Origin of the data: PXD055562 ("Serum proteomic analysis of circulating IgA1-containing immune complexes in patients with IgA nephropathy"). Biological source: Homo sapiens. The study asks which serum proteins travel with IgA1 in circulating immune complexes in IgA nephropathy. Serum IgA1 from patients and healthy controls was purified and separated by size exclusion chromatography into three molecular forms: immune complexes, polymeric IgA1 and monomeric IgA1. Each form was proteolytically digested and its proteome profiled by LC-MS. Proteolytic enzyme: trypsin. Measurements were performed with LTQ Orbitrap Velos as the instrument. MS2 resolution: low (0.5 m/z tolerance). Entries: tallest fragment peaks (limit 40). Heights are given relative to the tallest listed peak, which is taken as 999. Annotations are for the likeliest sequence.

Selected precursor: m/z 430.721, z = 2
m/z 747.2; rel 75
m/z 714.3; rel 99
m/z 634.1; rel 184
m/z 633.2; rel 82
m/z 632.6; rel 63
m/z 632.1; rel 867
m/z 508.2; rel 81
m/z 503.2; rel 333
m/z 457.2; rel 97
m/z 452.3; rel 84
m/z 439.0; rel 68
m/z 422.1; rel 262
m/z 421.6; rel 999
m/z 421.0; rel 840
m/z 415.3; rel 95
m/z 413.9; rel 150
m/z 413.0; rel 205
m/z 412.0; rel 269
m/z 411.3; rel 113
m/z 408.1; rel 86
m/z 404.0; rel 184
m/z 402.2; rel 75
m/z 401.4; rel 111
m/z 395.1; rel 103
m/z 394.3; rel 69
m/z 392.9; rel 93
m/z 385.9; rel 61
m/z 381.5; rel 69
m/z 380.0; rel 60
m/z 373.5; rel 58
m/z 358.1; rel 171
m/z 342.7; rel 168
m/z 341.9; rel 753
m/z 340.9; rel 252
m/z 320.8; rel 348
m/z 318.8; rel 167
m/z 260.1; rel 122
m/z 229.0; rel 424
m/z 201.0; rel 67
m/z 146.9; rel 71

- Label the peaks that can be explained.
    146.9 y1 +Q
  503.2 y4 +VKE
  632.1 y5 +E
  747.2 y6 +D
  229.0 b2 +LD
  358.1 b3 +E
  457.2 b4 +V
  714.3 b6 +KE
  439.0 b4-H2O
  201.0 a2
  421.6 precursor-H2O²⁺

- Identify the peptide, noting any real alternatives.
  LDEVKEQ
Conf.: 95%
Alternative assignments: none in contention

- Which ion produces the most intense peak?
  The ion precursor-H2O²⁺ gives the peak at m/z 421.6; it corresponds to the whole peptide after loss of water.

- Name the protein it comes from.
  Apolipoprotein E (APOE, P02649), residues 247 to 253.

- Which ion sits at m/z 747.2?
  The annotation at m/z 747.2 is y6, which stands for the last 6 residues (DEVKEQ), charge 1+.

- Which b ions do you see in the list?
  b2, b3, b4 and b6.